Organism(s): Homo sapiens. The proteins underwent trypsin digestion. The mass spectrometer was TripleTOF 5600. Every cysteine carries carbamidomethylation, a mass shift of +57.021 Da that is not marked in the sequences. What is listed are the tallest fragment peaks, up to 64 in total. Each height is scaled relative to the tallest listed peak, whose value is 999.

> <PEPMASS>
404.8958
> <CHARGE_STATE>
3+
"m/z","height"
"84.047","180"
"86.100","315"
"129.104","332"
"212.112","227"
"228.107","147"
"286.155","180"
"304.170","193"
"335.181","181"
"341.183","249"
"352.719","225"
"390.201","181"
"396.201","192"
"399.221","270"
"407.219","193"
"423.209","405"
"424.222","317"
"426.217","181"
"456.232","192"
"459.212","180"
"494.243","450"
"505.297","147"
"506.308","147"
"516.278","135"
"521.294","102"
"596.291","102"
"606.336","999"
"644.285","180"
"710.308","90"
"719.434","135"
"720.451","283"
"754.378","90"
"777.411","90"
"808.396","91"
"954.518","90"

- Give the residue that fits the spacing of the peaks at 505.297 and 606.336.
  The spacing of 101.039 matches threonine (T), whose residue mass is 101.048.

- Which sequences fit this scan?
  REHALTSGTIK
How sure: high
Not ruled out: none found

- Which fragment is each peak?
  505.297,y5
606.336,y6
719.434,y7
286.155,b2
423.209,b3
212.112,b3^2
494.243,b4
304.170,b5^2
129.104,y1-H2O
777.411,b7-H2O
399.221,precursor-NH3^3